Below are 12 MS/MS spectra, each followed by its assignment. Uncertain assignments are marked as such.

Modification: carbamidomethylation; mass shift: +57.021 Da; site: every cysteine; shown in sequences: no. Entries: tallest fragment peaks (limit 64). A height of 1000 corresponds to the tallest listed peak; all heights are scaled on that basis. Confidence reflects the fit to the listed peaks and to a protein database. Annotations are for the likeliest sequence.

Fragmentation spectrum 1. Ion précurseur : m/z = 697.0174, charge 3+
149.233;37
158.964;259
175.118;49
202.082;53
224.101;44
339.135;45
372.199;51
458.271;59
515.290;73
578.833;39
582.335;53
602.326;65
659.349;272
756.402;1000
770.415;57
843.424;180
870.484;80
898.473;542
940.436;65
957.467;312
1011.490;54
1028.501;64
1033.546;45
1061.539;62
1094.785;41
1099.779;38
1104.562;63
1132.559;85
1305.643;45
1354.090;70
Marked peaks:
175.118	y1
202.082	int. NS
372.199	b4
458.271	y4
515.290	y5
582.335	b6
602.326	y6
659.349	y7
756.402	y8
770.415	b8
843.424	y9
870.484	a9
898.473	b9
940.436	y10-NH3
957.467	y10
1011.490	y11-NH3
1028.501	y11
1033.546	a10
1061.539	b10
1132.559	b11
Peptide matches:
#1 AGSRPLTSQYANSPGSGPSVR: very high
Elemental formula: C87H141N29O31

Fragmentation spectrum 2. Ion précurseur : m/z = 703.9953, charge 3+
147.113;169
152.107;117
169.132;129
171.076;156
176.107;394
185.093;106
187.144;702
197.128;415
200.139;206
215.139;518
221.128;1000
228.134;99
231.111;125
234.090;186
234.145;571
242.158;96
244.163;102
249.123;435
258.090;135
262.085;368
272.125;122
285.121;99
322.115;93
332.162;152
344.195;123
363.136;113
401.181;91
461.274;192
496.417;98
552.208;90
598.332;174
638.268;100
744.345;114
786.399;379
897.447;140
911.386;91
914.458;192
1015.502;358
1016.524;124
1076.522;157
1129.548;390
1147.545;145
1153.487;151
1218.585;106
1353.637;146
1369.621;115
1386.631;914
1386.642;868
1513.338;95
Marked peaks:
147.113	y1
187.144	a2
197.128	b2-H2O
200.139	int. NI-CO
215.139	b2
221.128	int. TF-CO
228.134	int. NI
231.111	int. TF-H2O
234.090	int. TC-CO
234.145	y2
249.123	int. TF
258.090	int. PC
262.085	int. TC
344.195	b3-H2O
363.136	int. TCT
461.274	y4
598.332	y5
744.345	y13²⁺
786.399	y7
897.447	y8-NH3
914.458	y8
1015.502	y9
1129.548	y10
1369.621	y12-NH3
1386.642	y12
Peptide matches:
#1 LTFTCTPCNTQSTHNISK: very high
Elemental formula: C87H140N26O31S2

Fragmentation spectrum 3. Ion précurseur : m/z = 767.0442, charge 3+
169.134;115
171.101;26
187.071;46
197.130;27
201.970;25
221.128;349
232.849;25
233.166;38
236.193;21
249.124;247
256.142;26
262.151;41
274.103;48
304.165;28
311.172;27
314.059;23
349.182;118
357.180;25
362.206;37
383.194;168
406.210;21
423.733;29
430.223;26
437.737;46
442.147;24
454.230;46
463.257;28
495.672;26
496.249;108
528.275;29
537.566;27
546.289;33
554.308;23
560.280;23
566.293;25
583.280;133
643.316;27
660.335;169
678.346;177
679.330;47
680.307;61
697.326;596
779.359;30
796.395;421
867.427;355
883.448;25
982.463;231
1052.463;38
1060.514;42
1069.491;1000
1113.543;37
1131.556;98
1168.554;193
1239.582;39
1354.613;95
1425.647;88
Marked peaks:
187.071	int. AD
221.128	a2
249.124	b2
262.151	y2
274.103	int. SDA
311.172	int. NPV
349.182	y3
362.206	b3
383.194	int. PVAD
454.230	int. PVADA
463.257	b4
496.249	y4
546.289	b5-H2O
583.280	y5
660.335	b6-H2O
678.346	b6
680.307	y6-NH3
697.326	y6
779.359	y7-NH3
796.395	y7
867.427	y8
982.463	y9
1052.463	y10-NH3
1060.514	b10
1069.491	y10
1113.543	b11-H2O
1131.556	b11
1168.554	y11
1239.582	y12
1354.613	y13
1425.647	y14
Peptide matches:
#1 TFLTTNPVADAVSDAVNSFSSR: very high
Elemental formula: C99H155N27O36 | Protein's organism: Verticillium dahliae

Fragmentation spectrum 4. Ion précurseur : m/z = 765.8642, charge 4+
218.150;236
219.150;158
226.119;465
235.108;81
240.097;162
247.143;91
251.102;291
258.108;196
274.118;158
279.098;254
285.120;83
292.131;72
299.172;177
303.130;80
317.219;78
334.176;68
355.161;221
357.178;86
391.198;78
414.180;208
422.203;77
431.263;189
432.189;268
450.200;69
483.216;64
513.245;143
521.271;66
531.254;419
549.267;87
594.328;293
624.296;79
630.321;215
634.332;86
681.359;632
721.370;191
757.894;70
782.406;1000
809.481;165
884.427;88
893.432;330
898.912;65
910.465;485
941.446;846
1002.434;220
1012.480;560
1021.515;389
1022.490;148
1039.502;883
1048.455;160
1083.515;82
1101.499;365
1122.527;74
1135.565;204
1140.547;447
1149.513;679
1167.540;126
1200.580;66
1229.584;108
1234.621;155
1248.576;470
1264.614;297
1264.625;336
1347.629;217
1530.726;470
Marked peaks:
218.150	y2
219.150	int. FV-CO
226.119	int. PQ
235.108	int. SF
240.097	int. QE-H2O
247.143	int. FV
251.102	int. SY
258.108	int. QE
274.118	int. GSF-H2O
285.120	b4-H2O
292.131	int. GSF
299.172	int. IAN
303.130	b4
317.219	y3
334.176	int. SFV
355.161	int. PQE
391.198	int. GSFV
422.203	a5
431.263	y4
432.189	b5-H2O
450.200	b5
521.271	a6
531.254	b6-H2O
549.267	b6
594.328	y5
624.296	y11-NH3²⁺
630.321	b7-H2O
681.359	y6
782.406	y7
893.432	y8-NH3
898.912	b18²⁺
910.465	y8
1022.490	y9-NH3
1039.502	y9
1264.614	y11
1530.726	prec²⁺
Peptide matches:
#1 GTGSFVVTSSM[Oxidation]SGHIANFPQEQTSYNVAK: high
Elemental formula: C132H202N36O46S | Protein's organism: Verticillium dahliae

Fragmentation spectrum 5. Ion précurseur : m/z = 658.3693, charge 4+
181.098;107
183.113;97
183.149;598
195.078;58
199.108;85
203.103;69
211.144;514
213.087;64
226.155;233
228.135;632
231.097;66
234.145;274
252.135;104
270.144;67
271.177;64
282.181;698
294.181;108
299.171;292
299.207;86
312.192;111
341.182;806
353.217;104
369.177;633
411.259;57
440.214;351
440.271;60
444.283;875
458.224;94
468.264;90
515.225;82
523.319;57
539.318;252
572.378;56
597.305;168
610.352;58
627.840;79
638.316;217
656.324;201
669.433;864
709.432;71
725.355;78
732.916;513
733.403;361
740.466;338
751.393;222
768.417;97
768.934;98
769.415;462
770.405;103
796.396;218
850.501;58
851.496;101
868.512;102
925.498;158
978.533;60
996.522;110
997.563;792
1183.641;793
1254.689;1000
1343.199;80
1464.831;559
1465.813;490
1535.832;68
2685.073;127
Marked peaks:
181.098	int. PT-H2O
183.149	int. PI-CO
199.108	int. PT
203.103	a2
211.144	int. PI
213.087	b2-H2O
226.155	int. PK
228.135	int. GVA
231.097	b2
234.145	y2
252.135	int. APT-H2O
270.144	int. APT
282.181	int. API
294.181	int. PTL-H2O
299.171	int. GAVA
312.192	int. PTL
353.217	int. APIA
369.177	b4-H2O
411.259	int. PTLV
440.214	b5-H2O
444.283	y4
458.224	b5
468.264	int. PIAW
515.225	int. AWEQ
539.318	int. PTLVGA
572.378	y5
597.305	int. PIAWE
627.840	y11²⁺
638.316	b7-H2O
656.324	b7
669.433	y6
732.916	y13²⁺
740.466	y7
751.393	b8-H2O
768.417	y14²⁺
769.415	b8
850.501	y8-H2O
851.496	y8-NH3
868.512	y8
925.498	b10
978.533	b11-H2O
996.522	b11
997.563	y9
1183.641	y10
1254.689	y11
1464.831	y13
1535.832	y14
Peptide matches:
#1 ETGVAPTLVGAVAPIAWEQAPKPISK: very high
Elemental formula: C121H196N30O35 | Protein's organism: Verticillium dahliae

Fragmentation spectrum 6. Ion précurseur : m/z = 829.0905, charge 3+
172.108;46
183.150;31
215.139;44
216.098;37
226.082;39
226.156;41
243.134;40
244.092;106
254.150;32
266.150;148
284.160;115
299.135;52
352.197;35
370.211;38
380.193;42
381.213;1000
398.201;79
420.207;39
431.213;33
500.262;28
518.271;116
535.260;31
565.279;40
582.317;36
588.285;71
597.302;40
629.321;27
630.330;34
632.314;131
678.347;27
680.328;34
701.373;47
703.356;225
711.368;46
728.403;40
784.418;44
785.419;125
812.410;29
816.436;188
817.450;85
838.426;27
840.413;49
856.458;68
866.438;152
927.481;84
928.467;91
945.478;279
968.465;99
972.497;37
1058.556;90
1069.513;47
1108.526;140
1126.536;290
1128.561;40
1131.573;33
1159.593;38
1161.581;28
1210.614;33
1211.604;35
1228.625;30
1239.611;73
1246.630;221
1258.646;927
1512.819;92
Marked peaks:
215.139	int. TL
216.098	a2
226.082	b2-H2O
226.156	int. KP
243.134	int. IE
244.092	b2
266.150	y3-H2O
284.160	y3
381.213	y4
431.213	int. STLE
518.271	y5
535.260	b9²⁺
582.317	b5
632.314	y6
703.356	y7
711.368	b6
812.410	a7
816.436	y8
840.413	b7
927.481	b17²⁺
945.478	y9
968.465	b8
1058.556	y10
1069.513	b9
1108.526	b10-H2O
1126.536	b10
1159.593	y11
1228.625	y12-H2O
1239.611	b11
1246.630	y12
Peptide matches:
#1 NEKPIEEQTGISTLEIANHPPAP: very high
Elemental formula: C108H173N29O38

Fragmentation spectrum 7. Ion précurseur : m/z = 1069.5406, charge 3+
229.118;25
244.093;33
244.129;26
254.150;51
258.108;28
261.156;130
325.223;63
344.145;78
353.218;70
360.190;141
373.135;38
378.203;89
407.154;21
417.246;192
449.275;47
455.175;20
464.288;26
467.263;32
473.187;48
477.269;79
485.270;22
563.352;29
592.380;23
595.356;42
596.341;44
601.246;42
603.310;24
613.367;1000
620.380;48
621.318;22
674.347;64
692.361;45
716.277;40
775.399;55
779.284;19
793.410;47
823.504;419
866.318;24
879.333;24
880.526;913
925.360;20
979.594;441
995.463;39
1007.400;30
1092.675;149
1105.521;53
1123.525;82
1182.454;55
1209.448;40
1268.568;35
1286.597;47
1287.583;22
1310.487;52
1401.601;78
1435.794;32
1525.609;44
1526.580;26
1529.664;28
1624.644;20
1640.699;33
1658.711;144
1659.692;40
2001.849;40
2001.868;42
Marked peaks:
229.118	int. LD
244.093	int. DQ
244.129	y2-NH3
254.150	int. VGP
258.108	int. QE
261.156	y2
344.145	int. LDD
353.218	int. PVGV
360.190	b3-H2O
373.135	int. DQE
378.203	b3
407.154	int. DQY
417.246	y4
449.275	a4
464.288	int. PIPVG
467.263	int. PVGVN
473.187	int. ELDD
477.269	b4
563.352	int. PIPVGV
596.341	y6-NH3
603.310	b6-H2O
613.367	y6
621.318	b6
674.347	b7-H2O
692.361	b7
775.399	b8-H2O
793.410	b8
823.504	y8
880.526	y9
979.594	y10
995.463	b10
1092.675	y11
1105.521	b11-H2O
1123.525	b11
1268.568	b12-H2O
1286.597	b12
1401.601	b13
1529.664	b14
1640.699	b15-H2O
1658.711	b15
2001.849	b18
Peptide matches:
#1 LTYVGSATSDQYDQELDDLLVGPIPVGVNK: very high
Elemental formula: C142H224N34O50 | Protein's organism: Verticillium dahliae

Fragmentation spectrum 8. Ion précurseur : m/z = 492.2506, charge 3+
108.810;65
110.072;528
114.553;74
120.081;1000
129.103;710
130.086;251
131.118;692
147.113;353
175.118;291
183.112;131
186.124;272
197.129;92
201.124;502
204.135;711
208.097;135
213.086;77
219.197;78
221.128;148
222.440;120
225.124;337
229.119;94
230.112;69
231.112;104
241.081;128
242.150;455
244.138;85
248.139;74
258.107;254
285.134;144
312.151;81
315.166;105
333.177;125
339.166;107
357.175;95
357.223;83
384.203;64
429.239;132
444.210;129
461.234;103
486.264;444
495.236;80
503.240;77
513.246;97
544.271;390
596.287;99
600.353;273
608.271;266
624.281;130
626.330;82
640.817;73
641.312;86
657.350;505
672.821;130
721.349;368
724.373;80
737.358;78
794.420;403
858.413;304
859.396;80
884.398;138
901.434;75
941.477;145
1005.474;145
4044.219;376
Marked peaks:
110.072	immonium H
120.081	immonium F
129.103	y1-H2O
130.086	y1-NH3
147.113	y1
186.124	y2-H2O
201.124	int. EV-CO
204.135	y2
225.124	b2-NH3
229.119	int. EV
230.112	int. QE-CO
242.150	b2
258.107	int. QE
285.134	int. FH
315.166	y3-H2O
333.177	y3
339.166	int. QEV-H2O
357.175	int. QEV
384.203	int. VFH
444.210	y4-NH3
461.234	y4
503.240	y8²⁺
513.246	int. EVFH
544.271	y9-NH3²⁺
608.271	y5
672.821	y11-NH3²⁺
721.349	y6
737.358	b6-NH3
794.420	y7-CH4SO
858.413	y7
941.477	y8-CH4SO
1005.474	y8
Peptide matches:
#1 LQEVFHLM[Oxidation]QEGK: very high
Elemental formula: C65H103N17O20S | Protein's organism: Verticillium dahliae

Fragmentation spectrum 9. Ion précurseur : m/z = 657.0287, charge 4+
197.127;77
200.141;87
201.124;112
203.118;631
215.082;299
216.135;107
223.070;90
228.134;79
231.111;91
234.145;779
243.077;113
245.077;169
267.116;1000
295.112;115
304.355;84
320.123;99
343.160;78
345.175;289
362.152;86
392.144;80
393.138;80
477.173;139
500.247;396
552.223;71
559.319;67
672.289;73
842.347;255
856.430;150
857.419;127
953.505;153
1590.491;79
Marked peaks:
200.141	int. AK
216.135	y2-H2O
231.111	b2-CH4SO
234.145	y2
245.077	int. DE
267.116	a2
295.112	b2
320.123	int. GFD
345.175	y3-H2O
392.144	int. FDE
393.138	int. DNY
500.247	y4
672.289	y6
842.347	y14²⁺
Peptide matches:
#1 M[Oxidation]FGFDEAKDNYDNAYRGDHESK: low

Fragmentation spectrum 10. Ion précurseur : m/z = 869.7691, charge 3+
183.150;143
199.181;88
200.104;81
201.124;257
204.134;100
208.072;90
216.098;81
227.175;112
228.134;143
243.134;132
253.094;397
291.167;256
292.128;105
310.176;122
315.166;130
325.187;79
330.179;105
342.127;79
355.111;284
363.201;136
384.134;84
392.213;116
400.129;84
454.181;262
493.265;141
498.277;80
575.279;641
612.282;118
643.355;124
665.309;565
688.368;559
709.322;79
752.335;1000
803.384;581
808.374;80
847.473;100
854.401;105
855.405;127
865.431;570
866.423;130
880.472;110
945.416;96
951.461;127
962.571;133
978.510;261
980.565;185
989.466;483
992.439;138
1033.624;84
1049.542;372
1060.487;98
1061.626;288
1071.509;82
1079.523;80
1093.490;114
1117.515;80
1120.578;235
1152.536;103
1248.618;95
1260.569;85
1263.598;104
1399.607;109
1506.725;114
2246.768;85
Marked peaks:
325.187	int. PLN
363.201	y3
575.279	y5
688.368	y6
803.384	y7
951.461	b16-H2O²⁺
962.571	b9
989.466	y8
1061.626	b10
1152.536	y9
1399.607	y11
Peptide matches:
#1 KPLNPIIGEVFSCYWDLPDSTR: high
Elemental formula: C119H179N29O35S

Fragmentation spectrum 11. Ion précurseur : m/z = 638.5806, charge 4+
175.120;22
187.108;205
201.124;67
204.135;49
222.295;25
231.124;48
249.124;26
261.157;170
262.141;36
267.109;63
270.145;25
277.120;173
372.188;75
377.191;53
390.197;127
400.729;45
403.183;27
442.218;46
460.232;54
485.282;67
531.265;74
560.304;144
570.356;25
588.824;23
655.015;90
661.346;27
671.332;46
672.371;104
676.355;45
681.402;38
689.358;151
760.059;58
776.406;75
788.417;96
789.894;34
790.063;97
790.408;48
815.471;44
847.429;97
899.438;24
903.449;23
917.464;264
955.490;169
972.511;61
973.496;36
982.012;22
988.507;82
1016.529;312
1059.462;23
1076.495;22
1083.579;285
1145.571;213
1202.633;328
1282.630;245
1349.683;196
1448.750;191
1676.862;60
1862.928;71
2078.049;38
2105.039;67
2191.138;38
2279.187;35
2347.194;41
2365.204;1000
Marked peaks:
187.108	b2
201.124	int. SL
204.135	y2
261.157	y3
267.109	int. HE
372.188	y4-H2O
390.197	y4
403.183	int. SSLD
560.304	y6
655.015	y18³⁺
671.332	y7-H2O
760.059	y21³⁺
788.417	y8
789.894	y15-H2O²⁺
847.429	y16²⁺
899.438	y9-H2O
917.464	y9
973.496	y18-NH3²⁺
982.012	y18²⁺
1016.529	y10
1145.571	y11
1282.630	y12
2078.049	y19
2191.138	y20
2347.194	y22-H2O
2365.204	y22
Peptide matches:
#1 SVSSLDLRPGEKHEVEVEGIEGGK: very high
Elemental formula: C108H179N31O40

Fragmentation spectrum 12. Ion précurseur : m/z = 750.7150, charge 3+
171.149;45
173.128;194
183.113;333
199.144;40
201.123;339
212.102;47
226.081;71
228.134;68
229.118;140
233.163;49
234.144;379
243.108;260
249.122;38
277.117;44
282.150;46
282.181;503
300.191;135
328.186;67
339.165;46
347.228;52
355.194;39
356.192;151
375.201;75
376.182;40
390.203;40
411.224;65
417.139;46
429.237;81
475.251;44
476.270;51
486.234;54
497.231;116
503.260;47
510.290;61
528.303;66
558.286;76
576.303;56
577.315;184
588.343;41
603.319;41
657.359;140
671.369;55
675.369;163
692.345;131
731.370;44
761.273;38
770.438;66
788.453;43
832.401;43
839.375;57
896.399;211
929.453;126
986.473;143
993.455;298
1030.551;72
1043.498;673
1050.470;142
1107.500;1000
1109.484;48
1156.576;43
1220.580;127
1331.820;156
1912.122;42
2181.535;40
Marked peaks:
171.149	int. VV-CO
173.128	a2
183.113	b2-H2O
199.144	int. VV
201.123	b2
212.102	int. GGP
228.134	int. LN
229.118	int. VE
234.144	y2
243.108	int. NQ
249.122	int. EF-CO
277.117	int. EF
282.181	b3-H2O
300.191	b3
328.186	int. VVE
347.228	y3
356.192	int. LNQ
375.201	int. FLN
390.203	int. EFL
417.139	int. PGM[Oxidation]D
475.251	int. VVEF
476.270	y4
497.231	y9²⁺
503.260	int. FLNQ
510.290	b5-H2O
528.303	b5
577.315	y5
657.359	b6-H2O
675.369	b6
692.345	y6
770.438	b7-H2O
788.453	b7
832.401	y8-CH4SO
839.375	y7
896.399	y8
929.453	y9-CH4SO
986.473	y10-CH4SO
993.455	y9
1030.551	b9
1043.498	y11-CH4SO
1050.470	y10
1107.500	y11
1156.576	y12-CH4SO
1220.580	y12
Peptide matches:
#1 VTVVEFLNQIGGPGM[Oxidation]DTEISK: very high
Elemental formula: C98H160N24O34S | Protein's organism: Verticillium dahliae

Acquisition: In terms of species, the sample is from Verticillium dahliae JR2. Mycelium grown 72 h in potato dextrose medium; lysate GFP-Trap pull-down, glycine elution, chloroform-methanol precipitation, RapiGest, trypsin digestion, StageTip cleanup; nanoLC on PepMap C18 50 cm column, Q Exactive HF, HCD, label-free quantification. Protease used: trypsin. Instrument = Q Exactive HF. Note that fragments of known charge are reported as if singly charged.